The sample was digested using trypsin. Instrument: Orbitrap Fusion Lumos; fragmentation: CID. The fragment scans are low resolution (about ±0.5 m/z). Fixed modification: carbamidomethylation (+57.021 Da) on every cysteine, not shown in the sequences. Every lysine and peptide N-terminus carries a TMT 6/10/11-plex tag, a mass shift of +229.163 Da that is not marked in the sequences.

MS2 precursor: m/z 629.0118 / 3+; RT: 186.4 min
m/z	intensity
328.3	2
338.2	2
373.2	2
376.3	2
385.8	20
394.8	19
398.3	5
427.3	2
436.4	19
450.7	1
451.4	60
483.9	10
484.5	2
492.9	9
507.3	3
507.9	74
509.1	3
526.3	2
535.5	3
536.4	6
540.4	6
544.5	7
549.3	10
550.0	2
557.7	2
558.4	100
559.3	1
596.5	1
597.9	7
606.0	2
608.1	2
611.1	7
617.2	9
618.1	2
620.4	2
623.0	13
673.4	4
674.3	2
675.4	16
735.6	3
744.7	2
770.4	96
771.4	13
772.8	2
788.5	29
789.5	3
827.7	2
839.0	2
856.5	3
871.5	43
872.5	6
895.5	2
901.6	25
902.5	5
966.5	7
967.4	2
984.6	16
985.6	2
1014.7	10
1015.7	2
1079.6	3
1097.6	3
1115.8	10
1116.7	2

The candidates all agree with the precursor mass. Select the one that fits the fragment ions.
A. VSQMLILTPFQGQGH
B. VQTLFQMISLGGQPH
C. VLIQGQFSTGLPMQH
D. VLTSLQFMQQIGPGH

(A)
Tally of matched b and y ions: 19 for A, 2 for B, 2 for C and 4 for D.

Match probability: 0.99
Ions assigned: 385.8 y(7)++, 394.8 b(5)++, 398.3 y(4), 436.4 y(8)++, 451.4 b(6)++, 483.9 y(9)-H2O++, 492.9 y(9)++, 507.9 b(7)++, 526.3 y(5), 540.4 y(10)-H2O++, 544.5 b(3), 549.3 y(10)++, 558.4 b(8)++, 623.0 prec-H2O+++, 673.4 y(6), 674.3 y(6) iso1, 675.4 b(4), 770.4 y(7), 771.4 y(7) iso1, 788.5 b(5), 789.5 b(5) iso1, 856.5 b(14)-H2O++, 871.5 y(8), 872.5 y(8) iso1, 901.6 b(6), 902.5 b(6) iso1, 966.5 y(9)-H2O, 967.4 y(9)-H2O iso1, 984.6 y(9), 985.6 y(9) iso1, 1014.7 b(7), 1015.7 b(7) iso1, 1097.6 y(10), 1115.8 b(8), 1116.7 b(8) iso1